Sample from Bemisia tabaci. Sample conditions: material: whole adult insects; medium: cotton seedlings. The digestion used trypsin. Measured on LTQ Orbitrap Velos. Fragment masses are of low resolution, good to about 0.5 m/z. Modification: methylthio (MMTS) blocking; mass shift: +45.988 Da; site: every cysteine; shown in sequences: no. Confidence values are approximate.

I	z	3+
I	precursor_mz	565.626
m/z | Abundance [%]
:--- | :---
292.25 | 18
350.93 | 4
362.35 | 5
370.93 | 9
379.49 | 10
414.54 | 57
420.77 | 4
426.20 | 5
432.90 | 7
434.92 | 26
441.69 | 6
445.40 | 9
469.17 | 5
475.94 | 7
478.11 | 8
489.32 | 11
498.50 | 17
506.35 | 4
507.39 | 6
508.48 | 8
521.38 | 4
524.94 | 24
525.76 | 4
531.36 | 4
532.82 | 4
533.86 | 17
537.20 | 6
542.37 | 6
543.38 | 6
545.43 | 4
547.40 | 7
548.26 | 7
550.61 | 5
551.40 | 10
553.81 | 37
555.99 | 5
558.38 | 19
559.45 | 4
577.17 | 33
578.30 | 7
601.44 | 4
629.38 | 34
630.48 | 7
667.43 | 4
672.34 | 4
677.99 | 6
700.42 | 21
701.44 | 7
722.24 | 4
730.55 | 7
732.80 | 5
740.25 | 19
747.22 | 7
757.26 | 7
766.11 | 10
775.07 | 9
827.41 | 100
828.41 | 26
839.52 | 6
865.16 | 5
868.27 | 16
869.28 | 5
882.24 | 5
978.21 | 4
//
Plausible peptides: {"FDVSQYQPEEIIVK": "high"}
Share of listed intensity explained: 42%; Bond coverage: 6 of 13; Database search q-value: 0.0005; Organism: Bemisia tabaci; Observed mass: 1693.856 Da
Labelled peaks: 414.54 is y7++; 434.92 is b7++; 478.11 is y8++; 577.17 is b5; 578.30 is b5 isotope; 601.44 is y5; 667.43 is y11++; 722.24 is b6-H2O; 740.25 is b6; 775.07 is b13++; 827.41 is y7; 828.41 is y7 isotope; 868.27 is b7; 869.28 is b7 isotope